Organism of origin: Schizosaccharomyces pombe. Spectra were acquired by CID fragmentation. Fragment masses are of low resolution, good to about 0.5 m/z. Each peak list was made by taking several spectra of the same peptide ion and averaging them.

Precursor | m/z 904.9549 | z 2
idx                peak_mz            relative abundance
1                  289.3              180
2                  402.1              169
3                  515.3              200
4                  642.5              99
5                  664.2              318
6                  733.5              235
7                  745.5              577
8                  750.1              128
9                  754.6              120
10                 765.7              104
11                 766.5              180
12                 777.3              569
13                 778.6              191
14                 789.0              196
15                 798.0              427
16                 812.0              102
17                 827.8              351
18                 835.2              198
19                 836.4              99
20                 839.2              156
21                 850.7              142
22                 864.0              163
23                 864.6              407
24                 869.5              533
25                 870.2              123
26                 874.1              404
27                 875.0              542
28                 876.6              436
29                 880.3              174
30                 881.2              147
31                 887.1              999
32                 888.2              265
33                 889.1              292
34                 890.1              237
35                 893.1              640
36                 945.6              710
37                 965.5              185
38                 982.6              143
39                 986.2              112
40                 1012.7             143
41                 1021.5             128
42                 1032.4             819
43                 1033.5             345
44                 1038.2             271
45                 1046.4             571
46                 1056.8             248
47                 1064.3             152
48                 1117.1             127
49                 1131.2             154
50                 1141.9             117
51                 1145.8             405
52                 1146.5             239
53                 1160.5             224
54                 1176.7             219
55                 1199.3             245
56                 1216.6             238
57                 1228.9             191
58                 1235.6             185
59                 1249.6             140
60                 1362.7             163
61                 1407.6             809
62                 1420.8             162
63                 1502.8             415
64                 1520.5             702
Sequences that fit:
1. DVYSQALSSIDDLLNR (99%)
Elemental formula: C77H125N21O29
Monoisotopic mass: 1807.8952 Da
Intensity explained: 41%
Cleavages seen: 9 of 15
Protein: Uncharacterized protein C16E8.12c (SPAC16E8.12c, Q9C117)
Residues: 43-58
Species: Schizosaccharomyces pombe
Fragment annotation: 1032.4 (y9) | 1407.6 (b13) | 945.6 (y8) | 1520.5 (b14) | 745.5 (y6) | 1046.4 (b10-H2O) | 777.3 (b7) | 798.0 (y14^2+) | 864.6 (b8) | 1145.8 (y10) | 1033.5 (y9 13C) | 664.2 (b6) | 1216.6 (y11) | 515.3 (y4) | 289.3 (y2) | 402.1 (y3) | 1064.3 (b10)